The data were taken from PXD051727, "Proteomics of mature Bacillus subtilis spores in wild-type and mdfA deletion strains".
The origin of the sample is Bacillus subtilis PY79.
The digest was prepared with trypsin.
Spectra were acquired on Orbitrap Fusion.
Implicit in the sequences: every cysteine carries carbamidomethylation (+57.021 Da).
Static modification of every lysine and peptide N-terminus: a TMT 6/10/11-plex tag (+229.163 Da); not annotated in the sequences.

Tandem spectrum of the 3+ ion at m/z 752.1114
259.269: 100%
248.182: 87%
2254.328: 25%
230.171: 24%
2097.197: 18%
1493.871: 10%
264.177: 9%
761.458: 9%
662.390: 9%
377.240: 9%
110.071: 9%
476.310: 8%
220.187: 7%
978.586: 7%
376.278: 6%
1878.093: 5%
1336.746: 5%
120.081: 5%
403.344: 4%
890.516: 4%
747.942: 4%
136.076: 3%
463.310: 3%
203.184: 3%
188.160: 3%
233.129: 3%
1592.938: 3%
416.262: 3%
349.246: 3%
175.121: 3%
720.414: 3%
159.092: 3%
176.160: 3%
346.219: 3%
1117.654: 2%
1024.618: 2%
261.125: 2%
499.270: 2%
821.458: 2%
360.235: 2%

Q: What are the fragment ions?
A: y1 at 376.278, y2 at 463.310, y7 at 978.586, y11 at 1493.871, y12 at 1592.938, y14 at 1878.093, b1 at 377.240, b2 at 476.310, b3 at 662.390, b4 at 761.458, y8-NH3 at 1117.654, a1 at 349.246, precursor at 2254.328, Imm-F at 120.081, Imm-Y at 136.076, Imm-W at 159.092, whole tag at 230.171

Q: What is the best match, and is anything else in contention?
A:
1. FVWVPYVRPGFTLSK - 99%